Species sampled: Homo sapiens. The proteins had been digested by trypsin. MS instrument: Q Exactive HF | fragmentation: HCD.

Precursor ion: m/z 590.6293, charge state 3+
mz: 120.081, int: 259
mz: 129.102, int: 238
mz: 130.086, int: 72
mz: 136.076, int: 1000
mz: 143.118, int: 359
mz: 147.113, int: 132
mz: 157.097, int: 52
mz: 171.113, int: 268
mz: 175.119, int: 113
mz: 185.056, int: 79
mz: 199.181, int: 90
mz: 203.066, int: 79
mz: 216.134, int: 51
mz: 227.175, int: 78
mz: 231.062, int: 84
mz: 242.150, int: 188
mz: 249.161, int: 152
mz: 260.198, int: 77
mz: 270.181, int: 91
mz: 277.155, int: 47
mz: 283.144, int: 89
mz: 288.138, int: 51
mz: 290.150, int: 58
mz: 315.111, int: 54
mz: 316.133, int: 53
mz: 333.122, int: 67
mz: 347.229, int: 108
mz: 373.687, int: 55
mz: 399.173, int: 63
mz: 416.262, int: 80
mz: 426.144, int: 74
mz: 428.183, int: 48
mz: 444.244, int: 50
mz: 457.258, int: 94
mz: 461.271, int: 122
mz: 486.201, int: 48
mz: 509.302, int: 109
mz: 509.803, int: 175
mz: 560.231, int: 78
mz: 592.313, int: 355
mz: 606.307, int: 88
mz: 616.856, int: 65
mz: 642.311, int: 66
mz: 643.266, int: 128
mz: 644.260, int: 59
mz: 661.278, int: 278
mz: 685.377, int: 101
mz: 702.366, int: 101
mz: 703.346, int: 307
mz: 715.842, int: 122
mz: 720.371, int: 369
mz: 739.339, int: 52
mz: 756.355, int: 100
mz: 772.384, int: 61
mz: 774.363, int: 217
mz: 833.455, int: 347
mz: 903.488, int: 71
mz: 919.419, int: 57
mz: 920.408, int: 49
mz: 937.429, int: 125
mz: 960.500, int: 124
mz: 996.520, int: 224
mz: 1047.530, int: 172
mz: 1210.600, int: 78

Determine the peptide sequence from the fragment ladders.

The 3+ precursor ion, m/z 590.6293, has neutral mass 1768.866 Da.

y ions in order from the C-terminus, measured from water plus a proton (19.018):
y1 147.113: +128.095 = K
y2 260.198: +113.085 = L/I
y3 347.229: +87.031 = S
y4 461.271: +114.042 = N
y5 592.313: +131.042 = M
y6 720.371: +128.058 = Q
y7 833.455: +113.084 = L/I
y8 996.520: +163.065 = Y
Subtracting the last y ion from MH+: 773.35 = a gap that this step does not resolve

b ladder from the N-terminus, baseline proton = 1.007:
b2 231.062: +230.055 = perhaps D + D
b ion 560.231: +329.169 = a gap that this step does not resolve
b ion 661.278: +101.047 = T
b ion 774.363: +113.085 = L/I
b ion 937.429: +163.066 = Y

Sequence with mass gaps: [230.055 Da][329.169 Da]TLYLQMNSLK. Any L could be I.

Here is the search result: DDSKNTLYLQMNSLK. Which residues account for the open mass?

Gap 230.055 -> DD (230.054)
Gap 329.169 -> SKN (329.170)
Its calculated mass is 1768.867 Da, and the precursor gives 1768.866.

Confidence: 99%
Explained peaks: [(129.102, "y1-H2O"), (130.086, "y1-NH3"), (136.076, "imm Y"), (147.113, "y1"), (203.066, "a2"), (216.134, "internal SK"), (231.062, "b2"), (242.150, "internal LQ"), (249.161, "internal LY-CO"), (260.198, "y2"), (277.155, "internal LY"), (315.111, "internal MNS-H2O"), (333.122, "internal MNS"), (347.229, "y3"), (428.183, "b4-H2O"), (444.244, "y4-NH3"), (461.271, "y4"), (560.231, "b5"), (592.313, "y5"), (643.266, "b6-H2O"), (661.278, "b6"), (702.366, "y6-H2O"), (703.346, "y6-NH3"), (720.371, "y6"), (756.355, "b7-H2O"), (774.363, "b7"), (833.455, "y7"), (919.419, "b8-H2O"), (920.408, "b8-NH3"), (937.429, "b8"), (996.520, "y8")]